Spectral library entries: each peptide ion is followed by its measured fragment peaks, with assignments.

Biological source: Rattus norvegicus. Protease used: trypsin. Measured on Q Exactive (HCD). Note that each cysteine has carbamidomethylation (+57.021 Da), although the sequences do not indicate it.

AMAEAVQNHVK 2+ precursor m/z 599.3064
[147.113, 65] y1
[172.020, 9]
[173.093, 14] int. AE-CO
[173.946, 10]
[175.090, 100] a2
[183.113, 12]
[201.088, 39] int. AE
[203.085, 88] b2
[214.377, 17]
[235.146, 31]
[261.273, 10]
[272.125, 25] int. AEA
[274.123, 28] b3
[278.122, 10]
[300.811, 12]
[322.190, 13]
[348.121, 26]
[366.131, 13]
[383.240, 13] y3
[403.166, 15] b4
[453.286, 18]
[471.295, 36]
[539.319, 11]
[562.281, 19]
[581.242, 11]
[581.380, 30]
[625.344, 19] y5
[724.408, 37] y6
[734.333, 75]
[795.449, 43] y7
[833.398, 29]
[849.413, 13]
[924.490, 31] y8
[978.491, 11]
[995.527, 53] y9
[996.508, 21]
[1007.532, 11]
Estimated confidence: 0.99

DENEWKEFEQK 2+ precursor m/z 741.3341
[147.113, 100] y1
[159.092, 34] imm. W
[175.119, 72]
[181.063, 18]
[199.070, 25]
[204.135, 43]
[212.794, 21]
[212.814, 20]
[216.099, 30] int. EN-CO
[217.082, 82] a2
[223.108, 22]
[225.045, 19]
[225.944, 20]
[244.093, 46] int. EN
[245.078, 51] b2
[257.160, 41] y2-H2O
[258.146, 59] y2-NH3
[275.172, 40] y2
[299.062, 44]
[300.796, 46]
[359.030, 25]
[359.121, 45] b3
[426.245, 61]
[460.172, 21]
[471.138, 27] b4-NH3
[488.161, 65] b4
[528.961, 19]
[551.286, 36] y4
[595.286, 18]
[680.323, 56] y5
[718.394, 24]
[719.399, 28]
[808.411, 35] y6
[831.496, 28]
[994.492, 48] y7
[1166.452, 20]
[1223.565, 22]
Estimated confidence: 0.99

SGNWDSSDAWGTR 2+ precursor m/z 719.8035
[145.061, 19] b2
[147.113, 22]
[158.093, 6] y1-NH3
[159.092, 46] imm. W
[175.119, 55] y1
[201.086, 6]
[213.393, 8]
[215.140, 7]
[222.500, 6]
[226.119, 8]
[235.146, 6]
[243.134, 8]
[258.146, 6]
[259.104, 41] b3
[273.135, 14] int. NW-CO
[276.168, 8] y2
[276.424, 6]
[278.152, 12]
[284.102, 7]
[300.798, 12]
[301.132, 7] int. NW
[331.208, 6]
[332.129, 8]
[333.188, 34] y3
[342.214, 6]
[343.139, 7]
[349.175, 8]
[361.148, 12]
[389.187, 6]
[400.164, 11]
[408.225, 7]
[417.187, 15] a4
[443.213, 16]
[445.187, 7] b4
[474.232, 6]
[478.234, 13]
[496.244, 6]
[519.270, 22] y4
[543.182, 12] b5-NH3
[560.207, 7] b5
[590.303, 41] y5
[655.391, 15]
[701.369, 14]
[702.360, 11]
[705.336, 12] y6
[711.299, 7] precursor-NH3++
[711.791, 6]
[792.367, 29] y7
[833.437, 12]
[879.399, 74] y8
[880.384, 26]
[994.420, 100] y9
[1180.513, 30] y10
[1181.501, 9]
[1267.597, 7]
Estimated confidence: 0.99

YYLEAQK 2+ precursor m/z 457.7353
[141.102, 12]
[147.044, 13]
[147.113, 79] y1
[155.081, 11]
[157.096, 6]
[157.134, 12]
[158.092, 10]
[166.061, 10]
[169.097, 10]
[171.077, 6]
[173.093, 8]
[173.129, 7]
[175.119, 46]
[183.150, 8]
[185.130, 8]
[186.124, 26]
[193.097, 7]
[197.129, 9]
[199.108, 6]
[199.181, 12]
[200.103, 11]
[201.123, 9]
[204.135, 52]
[207.116, 6]
[209.091, 10]
[209.141, 6]
[211.145, 9]
[212.104, 7]
[213.088, 8]
[215.139, 8]
[226.117, 8]
[235.107, 6]
[240.134, 9]
[243.133, 20]
[249.159, 7]
[257.160, 12] y2-H2O
[258.145, 19] y2-NH3
[261.968, 6]
[266.118, 5]
[275.173, 10] y2
[277.154, 8]
[283.109, 5]
[283.143, 100]
[284.151, 39]
[288.204, 9]
[299.139, 95] a2
[300.817, 9]
[301.152, 11]
[310.177, 11]
[311.136, 13]
[314.171, 10] int. LEA
[319.160, 42]
[327.133, 14] b2
[341.148, 7]
[346.208, 30] y3
[359.203, 5]
[390.198, 11]
[391.202, 12]
[406.195, 7] int. YLE
[407.208, 7]
[414.251, 8]
[460.247, 11]
[469.242, 8]
[470.243, 16]
[475.250, 22] y4
[487.251, 64]
[517.269, 5]
[584.270, 8]
[588.334, 73] y5
[602.275, 14]
[603.280, 26]
[750.348, 13] b6-H2O
[751.398, 40] y6
[800.399, 10]
Estimated confidence: 0.99

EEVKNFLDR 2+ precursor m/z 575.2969
[147.112, 30]
[155.118, 7]
[159.077, 10]
[165.104, 6]
[167.082, 6]
[169.134, 31]
[173.129, 100]
[175.119, 52] y1
[181.097, 6]
[183.114, 9]
[185.093, 9]
[185.129, 8]
[185.165, 13]
[195.074, 7]
[197.129, 21]
[201.124, 29]
[207.112, 7]
[212.876, 9]
[213.087, 13]
[226.119, 13]
[227.103, 18]
[231.098, 17] a2
[241.081, 7] b2-H2O
[246.127, 32]
[259.093, 18] b2
[261.156, 22]
[274.123, 8]
[288.135, 7]
[300.798, 14]
[326.170, 13]
[344.182, 7]
[360.219, 8]
[403.232, 10] y3
[422.170, 8]
[438.380, 5]
[475.257, 8]
[550.298, 13] y4
[569.240, 10]
[586.318, 35]
[605.309, 7]
[628.359, 6]
[664.343, 40] y5
[669.359, 7]
[705.341, 9]
[714.350, 7]
[715.342, 35]
[788.313, 8]
[789.433, 11]
[792.434, 23] y6
[822.463, 15]
[823.472, 20]
[875.449, 22]
[891.500, 8] y7
[952.505, 17]
[1154.811, 7]
Estimated confidence: 0.99